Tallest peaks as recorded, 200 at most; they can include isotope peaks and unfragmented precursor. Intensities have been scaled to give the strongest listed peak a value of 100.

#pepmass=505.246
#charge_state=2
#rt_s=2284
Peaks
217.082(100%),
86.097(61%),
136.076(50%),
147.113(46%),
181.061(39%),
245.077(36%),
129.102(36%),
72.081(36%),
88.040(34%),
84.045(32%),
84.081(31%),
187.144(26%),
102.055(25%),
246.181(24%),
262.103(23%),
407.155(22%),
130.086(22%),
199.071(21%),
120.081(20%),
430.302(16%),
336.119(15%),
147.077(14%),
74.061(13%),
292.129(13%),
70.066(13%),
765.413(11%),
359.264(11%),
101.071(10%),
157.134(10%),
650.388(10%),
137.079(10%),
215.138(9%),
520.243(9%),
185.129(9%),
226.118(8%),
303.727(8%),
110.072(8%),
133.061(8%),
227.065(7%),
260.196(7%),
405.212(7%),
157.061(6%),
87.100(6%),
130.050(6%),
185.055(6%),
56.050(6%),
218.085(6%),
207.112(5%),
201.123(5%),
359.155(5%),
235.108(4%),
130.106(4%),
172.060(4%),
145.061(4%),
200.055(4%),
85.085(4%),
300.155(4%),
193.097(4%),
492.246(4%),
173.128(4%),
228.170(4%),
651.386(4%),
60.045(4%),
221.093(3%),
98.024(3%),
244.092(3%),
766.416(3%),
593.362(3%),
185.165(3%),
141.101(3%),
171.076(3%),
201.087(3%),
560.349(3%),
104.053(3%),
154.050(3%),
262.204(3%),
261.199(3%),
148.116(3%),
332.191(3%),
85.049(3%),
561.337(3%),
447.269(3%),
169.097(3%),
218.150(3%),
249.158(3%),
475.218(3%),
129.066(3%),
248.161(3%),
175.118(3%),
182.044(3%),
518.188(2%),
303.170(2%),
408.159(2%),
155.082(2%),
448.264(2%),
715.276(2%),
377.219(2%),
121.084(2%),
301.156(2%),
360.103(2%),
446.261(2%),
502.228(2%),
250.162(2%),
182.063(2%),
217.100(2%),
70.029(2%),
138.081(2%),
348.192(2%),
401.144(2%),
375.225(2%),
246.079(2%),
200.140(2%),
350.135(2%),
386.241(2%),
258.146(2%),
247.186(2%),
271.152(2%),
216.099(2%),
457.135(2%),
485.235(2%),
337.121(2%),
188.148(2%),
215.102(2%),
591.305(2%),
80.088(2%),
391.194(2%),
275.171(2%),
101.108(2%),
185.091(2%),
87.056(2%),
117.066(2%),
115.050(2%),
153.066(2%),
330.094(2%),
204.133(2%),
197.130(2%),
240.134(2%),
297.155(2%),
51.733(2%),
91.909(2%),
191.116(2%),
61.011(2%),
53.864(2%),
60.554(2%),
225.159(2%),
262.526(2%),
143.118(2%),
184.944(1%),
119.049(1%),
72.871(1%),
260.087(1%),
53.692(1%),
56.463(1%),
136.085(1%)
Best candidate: DEDGYALVK (99%)
Mods: none
Chemical formula: C44H68N10O17
Calculated monoisotopic mass: 1008.4764 Da
Intensity explained: 62%
Precursor neutral mass: 1008.477 Da
Peak identities: 72.081: immonium V; 84.045: immonium E-H2O; 84.081: immonium K-NH3; 85.049: immonium E-H2O isotope; 85.085: immonium K-NH3 isotope; 86.097: immonium L/I; 87.100: immonium L/I isotope; 88.040: a1; 101.108: immonium K; 102.055: immonium E; 129.102: y1-H2O; 130.086: y1-NH3; 130.106: y1-H2O isotope; 136.076: immonium Y; 137.079: immonium Y isotope; 138.081: immonium Y 2nd isotope; 147.113: y1; 148.116: y1 isotope; 157.134: int(AL-CO); 185.129: int(AL); 193.097: int(GY-CO); 207.112: int(YA-CO); 217.082: a2; 218.085: a2 isotope; 221.093: int(GY); 227.065: b2-H2O; 228.170: y2-H2O; 235.108: int(YA); 245.077: b2; 246.079: b2 isotope; 246.181: y2; 247.186: y2 isotope; 292.129: int(GYA); 336.119: int(DGY); 337.121: int(DGY) isotope; 348.192: int(YAL); 359.264: y3; 360.103: b3; 405.212: int(GYAL); 407.155: int(DGYA); 408.159: int(DGYA) isotope; 430.302: y4; 593.362: y5; 650.388: y6; 651.386: y6 isotope; 765.413: y7; 766.416: y7 isotope

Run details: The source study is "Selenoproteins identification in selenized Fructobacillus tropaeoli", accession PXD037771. Source species: Fructobacillus tropaeoli. The sample: strain: CRL 2034; material: cell-free extract; medium: MRSf; time: 24 h growth; extract: size-exclusion chromatography selenium peak fraction, trypsin digest. Proteins were cut into peptides with trypsin. Instrument: Q Exactive HF; fragmentation: HCD.